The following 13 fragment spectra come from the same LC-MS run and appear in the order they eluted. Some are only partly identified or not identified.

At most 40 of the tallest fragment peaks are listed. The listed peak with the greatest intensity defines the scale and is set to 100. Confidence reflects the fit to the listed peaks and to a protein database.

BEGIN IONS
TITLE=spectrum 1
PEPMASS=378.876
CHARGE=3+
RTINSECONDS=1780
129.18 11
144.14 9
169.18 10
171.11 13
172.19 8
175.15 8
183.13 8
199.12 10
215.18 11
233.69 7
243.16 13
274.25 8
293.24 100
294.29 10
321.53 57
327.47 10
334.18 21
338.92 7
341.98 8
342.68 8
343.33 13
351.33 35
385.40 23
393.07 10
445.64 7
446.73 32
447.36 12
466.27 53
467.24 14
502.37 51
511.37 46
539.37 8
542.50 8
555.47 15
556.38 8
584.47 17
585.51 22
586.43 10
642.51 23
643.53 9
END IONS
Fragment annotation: 466.27 = y4; 511.37 = y9^2; 351.33 = y3; 446.73 = y8^2; 334.18 = y3-NH3; 467.24 = y4 M+1; 243.16 = b2; 129.18 = y1-H2O; 393.07 = b7^2; 539.37 = b5-NH3; 233.69 = y4^2
First choice: LEK(cam)AGLDGFK 70% / none of these 30%

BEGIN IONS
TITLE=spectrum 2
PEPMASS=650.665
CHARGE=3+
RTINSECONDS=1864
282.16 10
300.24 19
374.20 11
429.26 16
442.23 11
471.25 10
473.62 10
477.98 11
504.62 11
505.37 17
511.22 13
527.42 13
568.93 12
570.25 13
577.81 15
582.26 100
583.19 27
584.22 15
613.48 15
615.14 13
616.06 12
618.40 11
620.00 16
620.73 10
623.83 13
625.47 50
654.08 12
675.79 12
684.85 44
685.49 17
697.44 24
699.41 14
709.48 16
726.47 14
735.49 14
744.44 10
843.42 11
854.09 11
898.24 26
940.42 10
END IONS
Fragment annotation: 582.26 = y5; 625.47 = b5; 684.85 = b11^2; 583.19 = y5 M+1; 697.44 = y6; 577.81 = b9^2; 527.42 = b8^2 or b13^3; 615.14 = y10^2
First choice: KRNPEPW(ox)ETVDPNVPR 25% / KRNPEP(ox)WETVDPNVPR 10% / none of these 65%
The site of the modification is ambiguous.

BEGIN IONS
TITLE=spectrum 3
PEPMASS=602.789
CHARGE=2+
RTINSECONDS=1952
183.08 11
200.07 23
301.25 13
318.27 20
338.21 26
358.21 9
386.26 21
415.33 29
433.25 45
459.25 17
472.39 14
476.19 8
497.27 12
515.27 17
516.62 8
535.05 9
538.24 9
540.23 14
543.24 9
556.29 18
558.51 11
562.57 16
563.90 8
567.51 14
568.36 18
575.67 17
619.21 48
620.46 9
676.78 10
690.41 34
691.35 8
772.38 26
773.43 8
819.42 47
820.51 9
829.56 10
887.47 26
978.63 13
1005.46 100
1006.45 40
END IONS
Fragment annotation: 1005.46 = y8; 619.21 = y5; 819.42 = y7; 433.25 = y4; 1006.45 = y8 M+1; 690.41 = y6; 772.38 = b6; 887.47 = b7; 200.07 = b2; 386.26 = b3; 318.27 = y3; 568.36 = b5-H2O; 515.27 = b4; 567.51 = y9^2; 497.27 = b4-H2O; 183.08 = b2-NH3; 820.51 = y7 M+1; 358.21 = a3; 773.43 = b6 M+1; 691.35 = y6 M+1
First choice: AKWEAWN(deam)GNK 98%
Modified residues: deamidation on N7

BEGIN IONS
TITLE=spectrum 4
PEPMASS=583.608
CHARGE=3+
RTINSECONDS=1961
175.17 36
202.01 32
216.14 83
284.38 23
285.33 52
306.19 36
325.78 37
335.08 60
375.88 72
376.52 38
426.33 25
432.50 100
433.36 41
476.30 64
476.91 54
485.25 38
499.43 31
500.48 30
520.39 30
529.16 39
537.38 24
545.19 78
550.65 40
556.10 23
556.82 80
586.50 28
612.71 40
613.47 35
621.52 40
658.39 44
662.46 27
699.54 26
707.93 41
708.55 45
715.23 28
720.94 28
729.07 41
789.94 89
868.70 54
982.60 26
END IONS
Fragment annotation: 432.50 = y3; 556.82 = y8^2; 545.19 = y4; 708.55 = y5; 729.07 = y11^2; 433.36 = y3 M+1; 621.52 = y9^2; 175.17 = y1
First choice: EYSKEGW(diox)EYLKER 85% / none of these 15%
Modified residues: dioxidation on W7

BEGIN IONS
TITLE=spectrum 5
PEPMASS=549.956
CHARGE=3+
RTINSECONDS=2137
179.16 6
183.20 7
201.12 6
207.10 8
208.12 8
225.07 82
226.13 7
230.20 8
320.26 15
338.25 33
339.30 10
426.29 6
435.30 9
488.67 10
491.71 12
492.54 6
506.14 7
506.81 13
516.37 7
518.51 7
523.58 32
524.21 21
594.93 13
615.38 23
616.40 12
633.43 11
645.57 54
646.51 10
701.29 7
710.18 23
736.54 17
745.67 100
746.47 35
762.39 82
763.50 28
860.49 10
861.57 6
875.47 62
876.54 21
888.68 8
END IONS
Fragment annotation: 745.67 = y14^2; 645.57 = y12^2; 710.18 = y13^2; 615.38 = y5-H2O; 736.54 = y14-H2O^2; 594.93 = y11^2; 616.40 = y5-H2O M+1; 633.43 = y5; 860.49 = y8; 230.20 = b3; 861.57 = y8 M+1
First choice: SAAETVTKGGIM(ox)LPEK 35% / none of these 65%

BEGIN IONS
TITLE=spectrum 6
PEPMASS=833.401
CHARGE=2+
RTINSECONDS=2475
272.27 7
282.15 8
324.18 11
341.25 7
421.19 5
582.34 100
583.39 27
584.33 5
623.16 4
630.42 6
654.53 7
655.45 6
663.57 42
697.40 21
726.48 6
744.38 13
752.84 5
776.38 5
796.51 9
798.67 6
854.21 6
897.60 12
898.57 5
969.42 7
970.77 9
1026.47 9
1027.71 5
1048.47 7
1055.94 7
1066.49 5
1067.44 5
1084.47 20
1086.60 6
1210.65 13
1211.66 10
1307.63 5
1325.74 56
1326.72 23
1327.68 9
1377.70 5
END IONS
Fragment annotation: 582.34 = y5; 1325.74 = y11; 663.57 = y11^2; 583.39 = y5 M+1; 1326.72 = y11 M+1; 697.40 = y6; 1084.47 = b9; 1210.65 = y10-H2O; 897.60 = y8; 324.18 = b3-NH3; 1026.47 = y9; 796.51 = y7; 969.42 = b8; 341.25 = b3; 654.53 = y11-H2O^2; 272.27 = y2; 1307.63 = y11-H2O; 1066.49 = b9-H2O; 776.38 = y13^2; 898.57 = y8 M+1; 421.19 = b4-NH3; 1377.70 = b12-NH3; 623.16 = b5-NH3
First choice: NPEPW(ox)ETVDPNVPR 35% / none of these 65%

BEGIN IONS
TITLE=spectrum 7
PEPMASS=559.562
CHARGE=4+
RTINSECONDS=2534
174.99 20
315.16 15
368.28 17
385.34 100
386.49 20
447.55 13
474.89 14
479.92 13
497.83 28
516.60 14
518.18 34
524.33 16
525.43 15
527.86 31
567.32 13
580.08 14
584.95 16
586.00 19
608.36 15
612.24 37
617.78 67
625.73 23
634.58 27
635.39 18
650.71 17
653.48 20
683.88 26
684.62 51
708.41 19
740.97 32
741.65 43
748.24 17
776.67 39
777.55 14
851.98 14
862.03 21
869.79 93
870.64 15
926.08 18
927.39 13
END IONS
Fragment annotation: 385.34 = y3; 869.79 = b17^2 or y8; 617.78 = b18^3; 684.62 = y6; 776.67 = b15^2; 518.18 = b15^3; 740.97 = b14^2; 634.58 = b12^2; 683.88 = b13^2; 386.49 = y3 M+1; 708.41 = y20^3; 926.08 = b18^2; 368.28 = y3-NH3; 584.95 = b11^2
First choice: IQSHKGVIGTM(ox)VVNAEGIPIR 65% / IQSH(ox)KGVIGTMVVNAEGIPIR 5% / none of these 30%
The site of the modification is ambiguous.

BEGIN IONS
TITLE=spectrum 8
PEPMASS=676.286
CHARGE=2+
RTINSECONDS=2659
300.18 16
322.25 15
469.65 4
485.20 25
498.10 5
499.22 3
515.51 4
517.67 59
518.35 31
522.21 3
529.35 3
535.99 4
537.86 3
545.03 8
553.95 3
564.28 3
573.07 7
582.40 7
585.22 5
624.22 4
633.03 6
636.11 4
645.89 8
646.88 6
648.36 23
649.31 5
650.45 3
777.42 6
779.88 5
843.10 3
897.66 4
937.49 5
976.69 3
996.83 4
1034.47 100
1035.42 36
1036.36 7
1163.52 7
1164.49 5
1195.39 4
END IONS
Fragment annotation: 1034.47 = y7; 517.67 = y7^2; 1035.42 = y7 M+1; 485.20 = y3; 648.36 = y4; 300.18 = b3-H2O; 322.25 = y2; 582.40 = y8^2; 1163.52 = y8; 777.42 = y5; 633.03 = y9^2; 649.31 = y4 M+1; 937.49 = y6; 1164.49 = y8 M+1
First choice: STQ(deam)PC(cam)EYYFR 99%
Modified residues: deamidation on Q3 and carbamidomethylation on C5 | Organism: Sus scrofa

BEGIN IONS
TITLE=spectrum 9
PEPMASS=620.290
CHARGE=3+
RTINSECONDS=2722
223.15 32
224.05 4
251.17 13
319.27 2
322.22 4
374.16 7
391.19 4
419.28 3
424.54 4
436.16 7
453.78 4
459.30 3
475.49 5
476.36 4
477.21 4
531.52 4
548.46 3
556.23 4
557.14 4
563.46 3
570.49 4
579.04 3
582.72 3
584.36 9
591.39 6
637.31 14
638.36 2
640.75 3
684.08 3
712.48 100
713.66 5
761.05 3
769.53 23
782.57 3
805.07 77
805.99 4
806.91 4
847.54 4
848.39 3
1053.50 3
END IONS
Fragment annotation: 712.48 = y11^2; 805.07 = y13^2; 223.15 = a2; 769.53 = y12^2; 251.17 = b2; 436.16 = b4; 322.22 = b3; 453.78 = y7^2; 419.28 = b4-NH3; 1053.50 = y8
First choice: SYANPC(cam)IFC(cam)SEK(cam)LGR 30% / SYANPC(cam)IFC(cam)SE(cam)KLGR 10% / none of these 60%
The site of the modification is ambiguous.

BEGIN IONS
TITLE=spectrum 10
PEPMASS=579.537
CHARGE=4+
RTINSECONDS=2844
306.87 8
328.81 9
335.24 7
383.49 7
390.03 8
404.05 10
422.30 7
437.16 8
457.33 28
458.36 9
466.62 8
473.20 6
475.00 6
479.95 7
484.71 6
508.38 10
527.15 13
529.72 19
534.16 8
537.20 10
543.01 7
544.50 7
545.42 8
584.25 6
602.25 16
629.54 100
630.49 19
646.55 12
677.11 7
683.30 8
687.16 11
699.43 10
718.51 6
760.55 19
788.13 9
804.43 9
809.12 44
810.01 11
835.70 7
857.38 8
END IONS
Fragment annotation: 629.54 = y10^2; 809.12 = y13^2; 760.55 = y12^2 or y6; 529.72 = b9^2; 602.25 = b5; 687.16 = y11^2; 404.05 = y3 or b3; 699.43 = b6; 857.38 = y7; 835.70 = b14^2; 584.25 = b5-H2O; 473.20 = a4
First choice: GKW(diox)PTPPFDPRFPNQNQTR 35% / none of these 65%

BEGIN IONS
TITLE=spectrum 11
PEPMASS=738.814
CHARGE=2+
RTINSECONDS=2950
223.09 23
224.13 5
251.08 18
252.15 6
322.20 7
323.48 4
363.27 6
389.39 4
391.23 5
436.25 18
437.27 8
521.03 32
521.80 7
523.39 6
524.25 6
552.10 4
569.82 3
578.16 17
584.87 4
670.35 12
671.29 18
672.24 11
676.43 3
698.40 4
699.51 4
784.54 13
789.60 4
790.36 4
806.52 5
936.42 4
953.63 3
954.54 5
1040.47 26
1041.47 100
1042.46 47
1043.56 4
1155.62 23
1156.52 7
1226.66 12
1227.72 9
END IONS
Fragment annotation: 521.03 = y8^2; 1040.47 = y8; 1155.62 = y9; 223.09 = a2; 251.08 = b2; 578.16 = y9^2; 1226.66 = y10; 670.35 = y5; 1227.72 = y10 M+1; 322.20 = b3; 1156.52 = y9 M+1; 523.39 = y4; 363.27 = y3; 954.54 = b8; 789.60 = b7-H2O; 936.42 = b8-H2O; 676.43 = b6-H2O
First choice: SYAN(deam)PC(cam)IFC(cam)SEK 35% / none of these 65%

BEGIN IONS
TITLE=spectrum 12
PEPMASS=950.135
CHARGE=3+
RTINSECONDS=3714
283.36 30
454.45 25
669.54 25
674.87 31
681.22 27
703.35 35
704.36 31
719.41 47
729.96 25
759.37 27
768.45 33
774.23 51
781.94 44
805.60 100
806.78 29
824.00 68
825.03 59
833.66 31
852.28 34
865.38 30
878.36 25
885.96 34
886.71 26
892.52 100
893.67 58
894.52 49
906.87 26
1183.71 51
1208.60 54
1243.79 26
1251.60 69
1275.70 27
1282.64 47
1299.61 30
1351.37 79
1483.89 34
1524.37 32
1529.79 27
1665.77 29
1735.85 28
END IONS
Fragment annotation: 892.52 = y9; 805.60 = y8; 1251.60 = b24^2; 893.67 = y9 M+1; 1183.71 = y11; 1282.64 = y12; 833.66 = b16^2; 1665.77 = b16; 806.78 = y8 M+1
First choice: AGPDN(deam)FLKVC(cam)GGTTFVYQSSSNVATVK 45% / none of these 55%

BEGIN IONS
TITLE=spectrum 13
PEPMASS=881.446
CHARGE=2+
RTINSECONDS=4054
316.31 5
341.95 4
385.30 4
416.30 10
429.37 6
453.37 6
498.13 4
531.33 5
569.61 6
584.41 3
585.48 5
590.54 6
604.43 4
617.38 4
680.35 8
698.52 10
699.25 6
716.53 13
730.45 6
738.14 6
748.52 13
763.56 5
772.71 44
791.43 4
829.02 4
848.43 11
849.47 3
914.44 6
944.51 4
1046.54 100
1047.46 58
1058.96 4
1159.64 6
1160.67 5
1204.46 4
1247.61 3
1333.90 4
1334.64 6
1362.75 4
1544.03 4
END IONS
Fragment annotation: 1046.54 = y10; 1047.46 = y10 M+1; 772.71 = y15^2; 716.53 = b7; 848.43 = y8; 416.30 = y4; 698.52 = b7-H2O; 914.44 = b9; 1159.64 = y11; 429.37 = b4; 763.56 = y15-H2O^2; 1160.67 = y11 M+1; 585.48 = b6-H2O; 531.33 = y5; 316.31 = b3; 791.43 = y7; 849.47 = y8 M+1
First choice: AFPLSSLPTGPYDSPGR 99%
Modified residues: none | Organism: Sus scrofa

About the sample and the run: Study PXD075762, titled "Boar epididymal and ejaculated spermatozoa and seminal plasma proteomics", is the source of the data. Sample from Sus scrofa domesticus. Recorded for this sample: strain: Pietrain; material: ejaculated spermatozoa; health: mature fertile; fraction: gel band 19; extract: SDS extraction, SDS-PAGE in-gel tryptic digest. Enzyme: trypsin. Instrument used: LTQ Orbitrap Velos. Fragmentation used: CID. Fragment masses are of low resolution, good to about 0.5 m/z.